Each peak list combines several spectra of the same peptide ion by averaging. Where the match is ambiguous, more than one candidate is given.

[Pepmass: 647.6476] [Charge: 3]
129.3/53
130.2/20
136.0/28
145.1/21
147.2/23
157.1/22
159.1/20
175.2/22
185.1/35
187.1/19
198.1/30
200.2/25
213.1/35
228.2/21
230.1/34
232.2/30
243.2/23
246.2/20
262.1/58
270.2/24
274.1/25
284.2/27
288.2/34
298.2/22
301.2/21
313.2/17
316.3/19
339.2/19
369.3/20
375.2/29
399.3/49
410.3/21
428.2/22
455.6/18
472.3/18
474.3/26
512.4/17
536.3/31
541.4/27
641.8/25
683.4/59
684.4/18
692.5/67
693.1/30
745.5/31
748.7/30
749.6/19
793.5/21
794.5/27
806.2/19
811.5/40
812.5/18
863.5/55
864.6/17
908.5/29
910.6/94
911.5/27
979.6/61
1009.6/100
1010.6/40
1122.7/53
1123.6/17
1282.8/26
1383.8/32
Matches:
1. GSADNITC[Carbamidomethyl]IVVQFHHDK	very strong
Elemental formula: C83H129N25O27S
Matched intensity: 53%
Bonds covered: 14 of 16
Assignments: 147.2 -> y1, 262.1 -> y2, 399.3 -> y3, 200.2 -> y3^2, 536.3 -> y4, 683.4 -> y5, 811.5 -> y6, 910.6 -> y7, 1009.6 -> y8, 1122.7 -> y9, 375.2 -> y9^3, 1282.8 -> y10, 1383.8 -> y11, 692.5 -> y11^2, 806.2 -> y13^2, 863.5 -> y14^2, 145.1 -> b2, 410.3 -> b8^2, 793.5 -> y6-18, 794.5 -> y6-17, 198.1 -> b3-18, 313.2 -> b4-18, 428.2 -> b5-17, 684.4 -> y5+i, 812.5 -> y6+i, 911.5 -> y7+i, 1010.6 -> y8+i, 1123.6 -> y9+i

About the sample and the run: The sample was obtained from Zea mays. Dissociation method: HCD. Fragment m/z values are accurate only to about 0.5.